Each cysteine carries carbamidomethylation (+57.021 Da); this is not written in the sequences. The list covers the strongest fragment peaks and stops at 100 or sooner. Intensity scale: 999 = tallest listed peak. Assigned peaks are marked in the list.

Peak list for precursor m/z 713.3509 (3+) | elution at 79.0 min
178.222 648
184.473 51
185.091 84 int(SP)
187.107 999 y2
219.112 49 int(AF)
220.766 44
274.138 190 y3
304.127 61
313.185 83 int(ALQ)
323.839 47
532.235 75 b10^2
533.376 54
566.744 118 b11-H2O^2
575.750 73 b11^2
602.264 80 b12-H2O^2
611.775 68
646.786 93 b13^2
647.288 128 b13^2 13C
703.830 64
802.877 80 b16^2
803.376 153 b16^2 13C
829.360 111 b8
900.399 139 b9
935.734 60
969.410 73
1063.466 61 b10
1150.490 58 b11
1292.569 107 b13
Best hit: FMGAHDVAAYSAALQAFLSPA, strong, 90%
PTMs: none | Chemical formula: C98H144N24O28S | Calculated monoisotopic mass: 2137.0303 Da | Bonds covered: 8 of 20 | Source protein: Probable M18 family aminopeptidase 2 (apeB, I7FLC6) | Taxon: Mycolicibacterium smegmatis | Measured neutral mass: 2137.031 Da

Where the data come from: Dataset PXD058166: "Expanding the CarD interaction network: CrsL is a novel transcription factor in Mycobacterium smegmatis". Sampled organism(s): Mycolicibacterium smegmatis. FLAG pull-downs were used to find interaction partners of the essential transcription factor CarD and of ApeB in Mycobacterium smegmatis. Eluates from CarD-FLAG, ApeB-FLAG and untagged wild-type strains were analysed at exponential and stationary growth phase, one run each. Conditions of this sample: material: cells; genotype: ApeB-FLAG; treatment: anhydrotetracycline induction; dose: 10 ng/mL anhydrotetracycline; time: stationary phase (24 h); medium: Middlebrook 7H9 with 0.2% glycerol and 0.05% Tween 80; extract: anti-FLAG immunoprecipitation eluate. Proteins were digested with trypsin. Tandem mass spectra were obtained on Orbitrap Fusion Lumos by means of HCD fragmentation.